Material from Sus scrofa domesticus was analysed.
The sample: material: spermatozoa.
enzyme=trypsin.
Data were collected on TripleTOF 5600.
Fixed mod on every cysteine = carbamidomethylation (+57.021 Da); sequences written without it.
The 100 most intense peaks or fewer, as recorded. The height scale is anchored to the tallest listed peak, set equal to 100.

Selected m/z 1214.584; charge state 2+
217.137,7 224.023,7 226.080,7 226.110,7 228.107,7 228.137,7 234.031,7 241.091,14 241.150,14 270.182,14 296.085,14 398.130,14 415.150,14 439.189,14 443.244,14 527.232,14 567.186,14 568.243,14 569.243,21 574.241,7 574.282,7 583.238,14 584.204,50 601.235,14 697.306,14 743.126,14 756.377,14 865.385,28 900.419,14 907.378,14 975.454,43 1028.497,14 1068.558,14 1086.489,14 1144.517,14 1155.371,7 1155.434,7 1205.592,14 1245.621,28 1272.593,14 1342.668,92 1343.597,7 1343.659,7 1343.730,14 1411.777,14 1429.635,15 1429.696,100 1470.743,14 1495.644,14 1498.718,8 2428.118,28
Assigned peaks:
226.080	b(2)-H2O
398.130	b(4)-NH3
415.150	b(4)
584.204	b(5)-NH3
601.235	b(5)
697.306	b(6)-NH3
756.377	y(15)-NH3++
900.419	b(8)
975.454	y(9)
1028.497	y(10)-H2O
1205.592	prec-H2O++
1245.621	y(12)
1342.668	y(13)
1429.696	y(14)
Sequence: QDGNWISVVSPAQAGACGNVLER
Certainty: very likely
Matched intensity: 48% | Cleavages seen: 7 of 22 | Order not shown by the fragments: Q1-N4, I6-V8, A12-A14, G15-R23